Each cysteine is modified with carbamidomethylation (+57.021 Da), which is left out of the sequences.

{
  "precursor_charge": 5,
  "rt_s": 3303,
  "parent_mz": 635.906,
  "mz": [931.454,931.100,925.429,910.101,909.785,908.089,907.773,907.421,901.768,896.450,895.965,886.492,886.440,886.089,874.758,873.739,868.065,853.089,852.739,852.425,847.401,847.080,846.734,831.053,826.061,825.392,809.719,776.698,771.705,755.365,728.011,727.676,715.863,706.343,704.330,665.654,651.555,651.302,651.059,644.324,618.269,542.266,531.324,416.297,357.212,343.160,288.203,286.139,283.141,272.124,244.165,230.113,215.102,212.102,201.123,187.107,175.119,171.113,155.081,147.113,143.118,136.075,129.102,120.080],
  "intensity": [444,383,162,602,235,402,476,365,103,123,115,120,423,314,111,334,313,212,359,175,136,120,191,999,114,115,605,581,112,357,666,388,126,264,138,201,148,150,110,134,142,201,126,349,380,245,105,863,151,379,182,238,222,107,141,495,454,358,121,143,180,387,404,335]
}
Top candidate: IGDVATQYFADRDM[Oxidation]FCAGRVPEEDLKR - fairly confident, 90%
Modifications: oxidation on M14 | Matched intensity: 44% | Species: Homo sapiens | Precursor neutral mass: 3174.494 Da
Identified fragments: [(120.08, "F immonium"), (136.08, "Y immonium"), (143.12, "a2"), (171.11, "b2"), (175.12, "y1"), (272.12, "internal GDV"), (286.14, "b3"), (343.16, "internal GDVA"), (357.21, "internal DLK"), (416.30, "y3"), (531.32, "y4"), (665.65, "y16^3"), (727.68, "y18^3"), (728.01, "y18^3+i"), (776.70, "y19^3"), (831.05, "y20^3"), (873.74, "y21^3"), (907.42, "y22^3"), (931.10, "y23^3")]

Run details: Sample source (organism): Homo sapiens. Experimental condition: clinical group: histologically normal; time: fetal; material: gut; extract: basic reversed-phase peptide fractionation; method: basic reversed-phase fractionation, LTQ Orbitrap Elite; fraction: 19. Precursor fragmentation: HCD.